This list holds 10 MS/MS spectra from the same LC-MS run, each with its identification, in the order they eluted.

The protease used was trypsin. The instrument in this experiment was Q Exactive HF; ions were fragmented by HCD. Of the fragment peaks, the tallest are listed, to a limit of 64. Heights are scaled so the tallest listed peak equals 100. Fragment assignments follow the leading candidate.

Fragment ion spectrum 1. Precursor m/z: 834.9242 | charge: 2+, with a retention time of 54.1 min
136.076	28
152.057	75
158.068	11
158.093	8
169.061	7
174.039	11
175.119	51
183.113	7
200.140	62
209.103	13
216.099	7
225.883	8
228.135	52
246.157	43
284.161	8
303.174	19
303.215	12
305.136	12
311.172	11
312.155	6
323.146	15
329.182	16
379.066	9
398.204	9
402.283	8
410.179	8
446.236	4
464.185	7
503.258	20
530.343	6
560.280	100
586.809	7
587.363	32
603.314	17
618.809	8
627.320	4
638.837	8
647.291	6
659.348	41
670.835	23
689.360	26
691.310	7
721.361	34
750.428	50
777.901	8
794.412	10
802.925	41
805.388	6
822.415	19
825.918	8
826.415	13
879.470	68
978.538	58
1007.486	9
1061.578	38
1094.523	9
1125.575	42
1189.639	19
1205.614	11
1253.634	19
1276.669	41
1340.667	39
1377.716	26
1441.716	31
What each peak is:
m/z 879.47: y(7)
m/z 200.14: a(2)
m/z 978.54: y(8)
m/z 228.14: b(2)
m/z 175.12: y(1)
m/z 750.43: y(6)
m/z 1125.58: y(9)
m/z 802.93: parent-CH4SO^2
m/z 1276.67: y(11)-CH4SO
m/z 1340.67: y(11)
m/z 1061.58: y(9)-CH4SO
m/z 721.36: y(12)^2
m/z 587.36: y(5)
m/z 1441.72: y(12)
m/z 136.08: immonium Y
m/z 1377.72: y(12)-CH4SO
m/z 689.36: y(12)-CH4SO^2
m/z 670.84: y(11)^2
m/z 1253.63: y(10)
m/z 1189.64: y(10)-CH4SO
m/z 329.18: b(3)
m/z 826.42: parent-NH3^2
m/z 303.22: y(2)
m/z 311.17: b(3)-H2O
m/z 398.20: b(4)-H2O
m/z 402.28: y(3)
m/z 618.81: y(10)-NH3^2
m/z 638.84: y(11)-CH4SO^2
m/z 777.90: y(13)^2
m/z 158.09: y(1)-NH3
m/z 825.92: parent-H2O^2
m/z 464.19: internal TSQM[+15.9949]
m/z 691.31: b(6)
m/z 216.10: internal SQ
m/z 530.34: y(4)
m/z 312.16: b(3)-NH3
m/z 627.32: y(10)^2
Candidates:
1. NLTSQM[+15.9949]VEYGQVKR, probability 99%
Formula: C70H117N21O24S
Monoisotopic mass: 1667.8301 Da

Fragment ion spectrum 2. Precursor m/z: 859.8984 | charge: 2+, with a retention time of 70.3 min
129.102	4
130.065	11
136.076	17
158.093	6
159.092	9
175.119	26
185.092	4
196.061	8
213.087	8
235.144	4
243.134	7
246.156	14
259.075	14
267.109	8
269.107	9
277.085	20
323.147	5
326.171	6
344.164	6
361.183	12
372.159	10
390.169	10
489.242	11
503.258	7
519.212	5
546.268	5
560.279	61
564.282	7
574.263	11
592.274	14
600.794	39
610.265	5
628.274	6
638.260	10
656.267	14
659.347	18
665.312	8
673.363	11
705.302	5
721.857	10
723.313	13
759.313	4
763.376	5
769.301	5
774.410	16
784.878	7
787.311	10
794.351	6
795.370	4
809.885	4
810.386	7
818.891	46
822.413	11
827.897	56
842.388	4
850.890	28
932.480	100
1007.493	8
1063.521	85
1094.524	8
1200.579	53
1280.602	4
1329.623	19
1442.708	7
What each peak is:
m/z 932.48: y(9)
m/z 1063.52: y(10)
m/z 560.28: y(5)
m/z 827.90: parent-CH4SO^2
m/z 1200.58: y(11)
m/z 600.79: y(11)^2
m/z 850.89: parent-H2O^2
m/z 175.12: y(1)
m/z 277.09: b(2)
m/z 1329.62: y(12)
m/z 774.41: y(7)
m/z 259.08: b(2)-H2O
m/z 592.27: b(5)-CH4SO
m/z 656.27: b(5)
m/z 723.31: b(6)-CH4SO
m/z 361.18: y(3)
m/z 673.36: y(6)
m/z 489.24: y(4)
m/z 721.86: y(13)^2
m/z 390.17: b(3)
m/z 787.31: b(6)
m/z 372.16: b(3)-H2O
m/z 638.26: b(5)-H2O
m/z 269.11: internal HM
m/z 665.31: y(12)^2
m/z 213.09: b(2)-CH4SO
m/z 267.11: internal EH
m/z 243.13: internal LE
m/z 1442.71: y(13)
m/z 158.09: y(1)-NH3
m/z 794.35: b(7)-CH4SO
m/z 628.27: a(5)
m/z 326.17: b(3)-CH4SO
m/z 763.38: y(14)-CH4SO^2
m/z 769.30: b(6)-H2O
m/z 519.21: b(4)
m/z 795.37: y(14)^2
m/z 759.31: a(6)
Candidates:
1. EM[+15.9949]LEHMASTLAQGER, probability 99%
Formula: C69H115N21O26S2
Monoisotopic mass: 1717.7764 Da

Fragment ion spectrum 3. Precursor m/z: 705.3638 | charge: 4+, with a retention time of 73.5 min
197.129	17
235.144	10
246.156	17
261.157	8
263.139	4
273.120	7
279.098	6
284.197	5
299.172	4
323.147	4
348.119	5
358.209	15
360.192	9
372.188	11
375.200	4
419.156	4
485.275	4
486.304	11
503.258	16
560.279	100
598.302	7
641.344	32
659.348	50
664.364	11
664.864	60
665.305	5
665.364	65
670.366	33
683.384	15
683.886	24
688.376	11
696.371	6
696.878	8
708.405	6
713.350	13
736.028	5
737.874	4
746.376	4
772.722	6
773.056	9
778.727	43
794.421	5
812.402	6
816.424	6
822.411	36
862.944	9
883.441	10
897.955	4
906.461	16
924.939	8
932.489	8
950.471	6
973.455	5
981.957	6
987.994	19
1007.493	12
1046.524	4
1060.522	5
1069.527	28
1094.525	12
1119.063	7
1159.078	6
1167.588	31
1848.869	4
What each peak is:
m/z 778.73: y(20)^3
m/z 1167.59: y(20)^2
m/z 1069.53: y(18)^2
m/z 987.99: y(17)^2
m/z 906.46: y(16)^2
m/z 358.21: y(3)
m/z 713.35: y(18)^3
m/z 486.30: y(4)
m/z 372.19: b(4)
m/z 664.36: b(7)-NH3
m/z 235.14: y(4)-NH3^2
m/z 360.19: internal PVY
m/z 862.94: y(15)^2
m/z 261.16: y(2)
m/z 273.12: internal NTG
m/z 1119.06: y(19)^2
m/z 1159.08: y(20)-NH3^2
m/z 816.42: y(21)^3
m/z 1060.52: y(18)-H2O^2
m/z 794.42: y(14)^2
m/z 299.17: internal GQI
m/z 485.28: b(5)
m/z 737.87: y(13)^2
m/z 897.96: y(16)-NH3^2
m/z 1046.52: y(9)
m/z 746.38: y(19)^3
Candidates:
1. SVGQIPVYYSHLNTGRPYNADKPNK, probability 99%
Formula: C126H192N36O38
Monoisotopic mass: 2817.4198 Da

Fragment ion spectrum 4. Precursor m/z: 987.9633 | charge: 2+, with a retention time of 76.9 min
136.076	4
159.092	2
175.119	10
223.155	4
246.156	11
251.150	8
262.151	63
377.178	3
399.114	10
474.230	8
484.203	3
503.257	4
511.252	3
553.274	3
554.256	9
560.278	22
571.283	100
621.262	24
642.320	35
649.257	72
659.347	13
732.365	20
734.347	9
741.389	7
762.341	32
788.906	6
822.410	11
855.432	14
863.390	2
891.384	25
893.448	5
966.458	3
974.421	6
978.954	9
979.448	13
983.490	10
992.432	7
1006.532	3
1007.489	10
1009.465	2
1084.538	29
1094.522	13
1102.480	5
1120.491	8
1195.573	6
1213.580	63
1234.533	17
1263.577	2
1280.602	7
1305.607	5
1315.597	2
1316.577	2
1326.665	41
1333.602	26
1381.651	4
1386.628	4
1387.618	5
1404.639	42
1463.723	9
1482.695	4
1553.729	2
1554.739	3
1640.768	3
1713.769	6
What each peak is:
m/z 571.28: y(5)
m/z 649.26: b(6)
m/z 262.15: y(2)
m/z 1213.58: y(11)
m/z 1404.64: b(13)
m/z 1326.67: y(12)
m/z 642.32: y(6)
m/z 762.34: b(7)
m/z 1084.54: y(10)
m/z 1333.60: b(12)
m/z 891.38: b(8)
m/z 621.26: a(6)
m/z 732.37: y(13)^2
m/z 1234.53: b(11)
m/z 855.43: y(8)
m/z 979.45: parent-NH3^2
m/z 399.11: b(4)
m/z 983.49: y(9)
m/z 175.12: y(1)
m/z 978.95: parent-H2O^2
m/z 734.35: a(7)
m/z 1463.72: y(13)
m/z 554.26: y(5)-NH3
m/z 1120.49: b(10)
m/z 474.23: y(4)
m/z 251.15: internal LH
m/z 992.43: b(9)
m/z 741.39: y(7)
m/z 1195.57: y(11)-H2O
m/z 788.91: y(14)^2
m/z 1713.77: b(16)
m/z 974.42: b(9)-H2O
m/z 1387.62: b(13)-NH3
m/z 1102.48: b(10)-H2O
m/z 1305.61: a(12)
m/z 223.16: internal LH-CO
m/z 1386.63: b(13)-H2O
m/z 377.18: y(3)
m/z 966.46: y(9)-NH3
m/z 553.27: y(5)-H2O
m/z 1316.58: b(12)-NH3
m/z 1315.60: b(12)-H2O
m/z 863.39: a(8)
Candidates:
1. [-17.0265]-QGDDLHIETQNVAPPDSR, probability 99%
Formula: C82H127N25O32
Monoisotopic mass: 1973.9079 Da

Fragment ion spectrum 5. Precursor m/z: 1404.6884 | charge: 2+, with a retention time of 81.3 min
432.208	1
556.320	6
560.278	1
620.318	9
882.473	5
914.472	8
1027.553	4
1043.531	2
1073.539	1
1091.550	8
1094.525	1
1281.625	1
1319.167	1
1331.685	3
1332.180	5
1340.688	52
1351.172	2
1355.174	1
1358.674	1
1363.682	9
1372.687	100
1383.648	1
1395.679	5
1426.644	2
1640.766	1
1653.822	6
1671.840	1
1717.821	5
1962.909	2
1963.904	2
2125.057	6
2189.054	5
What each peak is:
m/z 1372.69: parent-CH4SO^2
m/z 620.32: y(5)
m/z 914.47: y(16)^2
m/z 1091.55: y(9)
m/z 556.32: y(5)-CH4SO
m/z 1653.82: y(15)-H2O
m/z 2125.06: b(21)-CH4SO
m/z 1717.82: b(17)
m/z 1395.68: parent-H2O^2
m/z 2189.05: b(21)
m/z 882.47: y(16)-CH4SO^2
m/z 1027.55: y(9)-CH4SO
m/z 1073.54: y(9)-H2O
m/z 1671.84: y(15)
m/z 1281.63: y(24)^2
Candidates:
1. VM[+15.9949]GFIGGTSDRPAPISDKEVDAIM[+15.9949]NR, probability 90%
Formula: C118H194N34O41S2
Monoisotopic mass: 2807.3582 Da

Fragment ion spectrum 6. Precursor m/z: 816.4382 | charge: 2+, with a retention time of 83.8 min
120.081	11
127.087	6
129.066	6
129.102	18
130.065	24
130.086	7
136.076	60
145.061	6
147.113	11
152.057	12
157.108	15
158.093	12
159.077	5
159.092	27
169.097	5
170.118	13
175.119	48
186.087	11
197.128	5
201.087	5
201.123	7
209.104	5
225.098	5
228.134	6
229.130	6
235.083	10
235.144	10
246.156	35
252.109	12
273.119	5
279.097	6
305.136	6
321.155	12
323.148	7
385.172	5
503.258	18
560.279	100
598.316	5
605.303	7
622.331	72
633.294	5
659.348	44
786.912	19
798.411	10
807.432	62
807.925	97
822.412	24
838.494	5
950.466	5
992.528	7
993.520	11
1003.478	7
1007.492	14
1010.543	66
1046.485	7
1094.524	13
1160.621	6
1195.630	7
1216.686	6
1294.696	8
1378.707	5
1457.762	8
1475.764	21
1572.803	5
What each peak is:
m/z 807.93: parent-NH3^2
m/z 622.33: y(5)
m/z 1010.54: b(9)
m/z 807.43: parent-H2O^2
m/z 136.08: immonium Y
m/z 175.12: y(1)
m/z 159.09: immonium W
m/z 1475.76: y(13)
m/z 157.11: y(1)-H2O
m/z 158.09: y(1)-NH3
m/z 321.16: y(2)-NH3
m/z 186.09: internal QG
m/z 993.52: b(9)-NH3
m/z 1294.70: b(12)
m/z 1457.76: b(13)
m/z 605.30: y(5)-NH3
m/z 1195.63: b(11)
m/z 201.12: internal LS
m/z 838.49: b(7)
m/z 598.32: b(11)^2
m/z 1378.71: y(12)
Candidates:
1. RPLSWVVGDQGVYR, probability 99%
Formula: C74H114N22O20
Monoisotopic mass: 1630.8580 Da

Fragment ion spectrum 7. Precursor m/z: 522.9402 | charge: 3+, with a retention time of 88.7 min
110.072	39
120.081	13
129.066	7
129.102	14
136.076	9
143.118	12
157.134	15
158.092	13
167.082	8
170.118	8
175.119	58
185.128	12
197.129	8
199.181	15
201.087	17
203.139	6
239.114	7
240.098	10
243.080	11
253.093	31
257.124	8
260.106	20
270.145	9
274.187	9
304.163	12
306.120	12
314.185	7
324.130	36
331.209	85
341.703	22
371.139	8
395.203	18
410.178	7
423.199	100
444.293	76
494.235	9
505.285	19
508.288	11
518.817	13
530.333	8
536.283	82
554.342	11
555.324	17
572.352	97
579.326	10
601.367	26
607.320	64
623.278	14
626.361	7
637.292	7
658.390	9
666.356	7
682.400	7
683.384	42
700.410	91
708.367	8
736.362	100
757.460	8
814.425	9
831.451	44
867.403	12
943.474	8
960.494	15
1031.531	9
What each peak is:
m/z 423.20: b(4)
m/z 736.36: b(7)
m/z 572.35: y(5)
m/z 700.41: y(6)
m/z 331.21: y(3)
m/z 536.28: b(5)
m/z 444.29: y(4)
m/z 607.32: b(6)
m/z 175.12: y(1)
m/z 831.45: y(7)
m/z 683.38: y(6)-NH3
m/z 110.07: immonium H
m/z 324.13: b(3)
m/z 253.09: b(2)
m/z 260.11: internal MQ
m/z 395.20: a(4)
m/z 201.09: internal AE
m/z 555.32: y(5)-NH3
m/z 157.13: internal IA-CO
m/z 960.49: y(8)
m/z 158.09: y(1)-NH3
m/z 304.16: b(6)^2
m/z 867.40: b(8)
m/z 185.13: internal IA
m/z 306.12: b(3)-H2O
m/z 508.29: a(5)
m/z 579.33: a(6)
m/z 274.19: y(2)
m/z 814.43: y(7)-NH3
m/z 1031.53: y(9)
m/z 708.37: a(7)
m/z 257.12: internal QQ
m/z 943.47: y(8)-NH3
m/z 314.19: y(3)-NH3
Candidates:
1. HDAVIAEMQQLGVR, probability 99%
Formula: C66H111N21O21S
Monoisotopic mass: 1565.7984 Da

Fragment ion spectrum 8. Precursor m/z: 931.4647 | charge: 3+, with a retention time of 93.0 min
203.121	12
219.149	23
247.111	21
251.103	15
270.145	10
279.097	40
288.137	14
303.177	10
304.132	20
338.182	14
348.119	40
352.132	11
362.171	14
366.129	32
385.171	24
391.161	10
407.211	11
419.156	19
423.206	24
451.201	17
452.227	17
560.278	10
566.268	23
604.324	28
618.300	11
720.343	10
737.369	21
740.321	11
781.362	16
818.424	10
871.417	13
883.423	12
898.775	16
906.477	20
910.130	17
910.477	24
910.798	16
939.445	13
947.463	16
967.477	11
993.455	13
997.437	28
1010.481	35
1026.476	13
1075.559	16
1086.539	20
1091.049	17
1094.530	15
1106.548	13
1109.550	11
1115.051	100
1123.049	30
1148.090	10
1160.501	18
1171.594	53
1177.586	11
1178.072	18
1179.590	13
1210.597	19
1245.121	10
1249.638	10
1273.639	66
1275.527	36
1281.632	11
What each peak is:
m/z 1115.05: y(21)^2
m/z 1273.64: y(24)^2
m/z 1171.59: y(22)^2
m/z 604.32: y(5)
m/z 423.21: a(4)
m/z 247.11: b(2)
m/z 304.13: b(3)
m/z 1086.54: y(20)^2
m/z 906.48: y(16)^2
m/z 910.13: parent-CH4SO^3
m/z 451.20: b(4)
m/z 1075.56: y(9)
m/z 947.46: y(8)
m/z 1106.55: y(21)-NH3^2
m/z 352.13: internal M[+15.9949]GF
m/z 1245.12: y(23)^2
m/z 818.42: y(7)
Candidates:
1. VM[+15.9949]GFIGGTSDRPAPISDKEVDAIMNR, probability 90%
Formula: C118H194N34O40S2
Monoisotopic mass: 2791.3633 Da

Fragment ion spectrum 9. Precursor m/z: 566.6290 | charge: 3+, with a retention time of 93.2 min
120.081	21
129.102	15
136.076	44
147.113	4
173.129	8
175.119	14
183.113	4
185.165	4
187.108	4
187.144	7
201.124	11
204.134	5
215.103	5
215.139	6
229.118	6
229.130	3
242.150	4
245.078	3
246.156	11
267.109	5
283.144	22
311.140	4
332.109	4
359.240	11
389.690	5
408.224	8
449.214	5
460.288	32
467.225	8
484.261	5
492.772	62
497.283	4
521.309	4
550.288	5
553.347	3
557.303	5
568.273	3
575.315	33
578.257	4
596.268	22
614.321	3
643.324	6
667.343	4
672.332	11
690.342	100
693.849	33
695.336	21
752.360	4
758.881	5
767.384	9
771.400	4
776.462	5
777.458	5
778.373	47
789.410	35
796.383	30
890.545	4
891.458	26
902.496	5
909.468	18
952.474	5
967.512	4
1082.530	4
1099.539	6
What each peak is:
m/z 120.08: immonium F
m/z 129.10: y(1)-H2O
m/z 201.12: a(2)
m/z 767.38: b(14)-H2O^2
m/z 408.22: y(4)
m/z 1099.54: y(10)
m/z 229.12: b(2)
m/z 204.13: y(2)
m/z 952.47: y(9)
m/z 521.31: y(5)
m/z 147.11: y(1)
m/z 187.11: y(2)-NH3
m/z 614.32: y(11)^2
Candidates:
1. LDEIKFTDNTLGFGK, probability 90%
Formula: C77H120N18O25
Monoisotopic mass: 1696.8672 Da

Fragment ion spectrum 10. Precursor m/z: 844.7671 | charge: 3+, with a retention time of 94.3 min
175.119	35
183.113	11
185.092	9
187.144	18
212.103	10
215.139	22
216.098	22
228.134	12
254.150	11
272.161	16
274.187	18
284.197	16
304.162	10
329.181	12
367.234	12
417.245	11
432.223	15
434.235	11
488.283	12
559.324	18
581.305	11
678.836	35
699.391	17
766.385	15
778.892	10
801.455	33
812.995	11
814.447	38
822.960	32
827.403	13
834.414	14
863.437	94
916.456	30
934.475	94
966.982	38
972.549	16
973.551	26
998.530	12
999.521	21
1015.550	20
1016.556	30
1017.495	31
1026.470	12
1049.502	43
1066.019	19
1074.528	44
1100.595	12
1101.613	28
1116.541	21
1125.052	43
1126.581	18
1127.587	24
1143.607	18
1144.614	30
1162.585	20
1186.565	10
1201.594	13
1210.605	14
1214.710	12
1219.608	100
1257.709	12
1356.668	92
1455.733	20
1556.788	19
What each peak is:
m/z 1219.61: y(12)
m/z 863.44: y(8)
m/z 934.48: y(9)
m/z 1356.67: y(13)
m/z 1074.53: y(20)^2
m/z 1125.05: y(21)^2
m/z 1049.50: y(10)
m/z 966.98: y(18)^2
m/z 678.84: y(13)^2
m/z 175.12: y(1)
m/z 916.46: y(17)^2
m/z 215.14: internal LT
m/z 216.10: internal TN
m/z 1116.54: y(21)-NH3^2
m/z 1162.59: y(11)
m/z 1455.73: y(14)
m/z 1066.02: y(20)-NH3^2
m/z 1556.79: y(15)
m/z 187.14: internal LT-CO
m/z 272.16: internal GLT
m/z 284.20: b(3)
m/z 766.39: y(7)
m/z 432.22: y(8)^2
m/z 834.41: y(16)-NH3^2
m/z 1201.59: y(12)-H2O
m/z 329.18: internal LTN
m/z 367.23: b(4)-H2O
m/z 581.31: y(5)
m/z 434.24: y(4)
m/z 254.15: internal GLT-H2O
m/z 778.89: y(15)^2
Candidates:
1. LGLTNTTFQTVHGLDAPGQFSTAR, probability 99%
Formula: C111H174N32O36
Monoisotopic mass: 2531.2769 Da